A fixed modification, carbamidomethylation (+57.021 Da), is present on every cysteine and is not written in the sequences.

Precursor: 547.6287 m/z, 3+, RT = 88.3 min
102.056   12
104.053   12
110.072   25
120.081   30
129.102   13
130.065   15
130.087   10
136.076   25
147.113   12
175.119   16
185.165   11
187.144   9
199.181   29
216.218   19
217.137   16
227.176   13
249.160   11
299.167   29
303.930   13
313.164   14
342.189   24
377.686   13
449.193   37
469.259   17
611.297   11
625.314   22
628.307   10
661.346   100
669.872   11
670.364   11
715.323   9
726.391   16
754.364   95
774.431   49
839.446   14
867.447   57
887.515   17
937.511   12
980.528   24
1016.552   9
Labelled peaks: 102.056 -> imm E, 175.119 -> y1, 199.181 -> int(II-CO), 227.176 -> int(II), 313.164 -> b5++, 342.189 -> b3, 377.686 -> b6++, 449.193 -> y3, 661.346 -> y5, 754.364 -> b6, 774.431 -> y6, 867.447 -> b7, 887.515 -> y7, 980.528 -> b8, 1016.552 -> y8
First choice: RGQPWEIILVCNR (firm)
Modifications: only the fixed ones | Molecular formula: C72H117N23O19S | Monoisotopic mass: 1639.8617 Da | Explained intensity: 57% | Taxon: Mus musculus | Measured neutral mass: 1639.864 Da | Order not fixed by the main ion series: R1-Q3, P4-W5, L9-V10, C11-N12

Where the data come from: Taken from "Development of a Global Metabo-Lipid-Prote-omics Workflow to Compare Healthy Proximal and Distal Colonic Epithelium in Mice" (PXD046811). The sample comes from Mus musculus. Conditions of this sample: genotype: wild type; health: healthy. Digestion: trypsin. The instrument was Q Exactive HF-X, and the fragmentation method was HCD.